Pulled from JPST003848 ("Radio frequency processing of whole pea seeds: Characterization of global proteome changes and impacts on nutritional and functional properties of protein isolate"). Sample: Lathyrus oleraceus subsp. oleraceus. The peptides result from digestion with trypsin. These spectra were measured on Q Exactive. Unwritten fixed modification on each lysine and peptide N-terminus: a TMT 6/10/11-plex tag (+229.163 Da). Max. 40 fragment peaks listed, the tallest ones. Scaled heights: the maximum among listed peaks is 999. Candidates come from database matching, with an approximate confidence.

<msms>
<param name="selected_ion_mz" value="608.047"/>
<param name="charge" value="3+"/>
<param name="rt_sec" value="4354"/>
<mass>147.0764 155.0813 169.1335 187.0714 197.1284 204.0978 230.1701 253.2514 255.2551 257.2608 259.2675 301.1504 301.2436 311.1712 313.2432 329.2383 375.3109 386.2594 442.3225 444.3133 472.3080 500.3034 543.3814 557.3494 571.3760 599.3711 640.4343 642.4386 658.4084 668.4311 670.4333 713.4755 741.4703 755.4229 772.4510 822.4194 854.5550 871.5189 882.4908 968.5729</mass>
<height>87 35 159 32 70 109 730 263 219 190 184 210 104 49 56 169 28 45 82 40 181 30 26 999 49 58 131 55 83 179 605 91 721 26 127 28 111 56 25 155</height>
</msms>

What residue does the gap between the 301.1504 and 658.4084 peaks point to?
For a gap of 357.2580, the match is lysine (K) with a TMT 6/10/11-plex tag, with residue mass 357.2579.

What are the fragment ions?
y1 (147.0764), int(PG) (155.0813), int(PV-CO) (169.1335), y2-NH3 (187.0714), int(PV) (197.1284), y2 (204.0978), whole tag (230.1701), y3 (301.1504), a1 (301.2436), int(PVN) (311.1712), b1 (329.2383), b2 (442.3225), int(NK-CO) (444.3133), int(NK) (472.3080), b3 (557.3494), int(VNK) (571.3760), a4 (642.4386), y4 (658.4084), int(PVNK) (668.4311), b4 (670.4333), a5 (713.4755), b5 (741.4703), y5-NH3 (755.4229), y5 (772.4510), b6 (854.5550), y6 (871.5189), y7 (968.5729)

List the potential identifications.
1. VLDLAIPVNKPGQ 0.99

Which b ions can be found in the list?
b1, b2, b3, b4, b5 and b6.